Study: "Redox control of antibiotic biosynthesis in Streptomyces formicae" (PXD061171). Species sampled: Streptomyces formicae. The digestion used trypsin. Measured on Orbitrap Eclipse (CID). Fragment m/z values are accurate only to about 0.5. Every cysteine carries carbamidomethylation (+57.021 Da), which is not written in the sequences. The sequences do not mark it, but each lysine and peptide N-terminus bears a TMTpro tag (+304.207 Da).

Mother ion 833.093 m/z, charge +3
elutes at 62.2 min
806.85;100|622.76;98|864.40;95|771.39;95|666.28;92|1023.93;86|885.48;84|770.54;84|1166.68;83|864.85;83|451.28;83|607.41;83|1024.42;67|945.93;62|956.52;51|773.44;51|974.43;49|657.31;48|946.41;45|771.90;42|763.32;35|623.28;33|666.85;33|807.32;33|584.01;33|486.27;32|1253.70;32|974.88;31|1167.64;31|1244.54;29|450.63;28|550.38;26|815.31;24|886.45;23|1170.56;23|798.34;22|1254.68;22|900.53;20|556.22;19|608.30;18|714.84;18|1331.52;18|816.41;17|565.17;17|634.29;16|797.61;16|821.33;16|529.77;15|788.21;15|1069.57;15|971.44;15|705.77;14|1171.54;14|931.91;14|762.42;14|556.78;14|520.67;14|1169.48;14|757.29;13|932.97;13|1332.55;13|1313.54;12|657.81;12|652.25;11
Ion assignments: y(1) +K 451.28 | y(2) +V 550.38 | y(3) +G 607.41 | y(4) +Y 770.54 | y(5) +D 885.48 | y(6) +A 956.52 | y(7) +L 1069.57 | y(8) +P 1166.68 | y(8) 2+ 584.01 | y(9) +S 1253.70 | b(3) +EAE 634.29 | b(4) +E 763.32 | b(5) +H 900.53 | b(5) 2+ 450.63 | b(6) +A 971.44 | b(6) 2+ 486.27 | b(7) 2+ +S 529.77 | b(8) 2+ +A 565.17 | b(9) +D 1244.54 | b(9) 2+ 622.76 | b(10) +S 1331.52 | b(10) 2+ 666.28 | b(11) 2+ +P 714.84 | b(12) 2+ +L 771.39 | b(13) 2+ +A 806.85 | b(14) 2+ +D 864.40 | b(15) 2+ +Y 945.93 | b(16) 2+ +G 974.43 | b(17) 2+ +V 1023.93 | b(10)-H2O 1313.54 | b(11)-H2O 2+ 705.77 | b(12)-H2O 2+ 762.42 | y(3) 13C 608.30 | y(5) 13C 886.45 | y(8) 13C 1167.64 | y(9) 13C 1254.68 | b(10) 13C 1332.55
Candidates, best first:
1. EAEEHASADSPLADYGVK | 0.99
Mods: only the fixed ones
Calculated mass: 2496.2629 Da
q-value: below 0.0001
From protein: Substrate-specific component NikM of nickel ECF transporter (KY5_3364c, A0A291Q9S8)
Location: 291-308
Taxon: Streptomyces formicae
Measured neutral mass: 2496.257 Da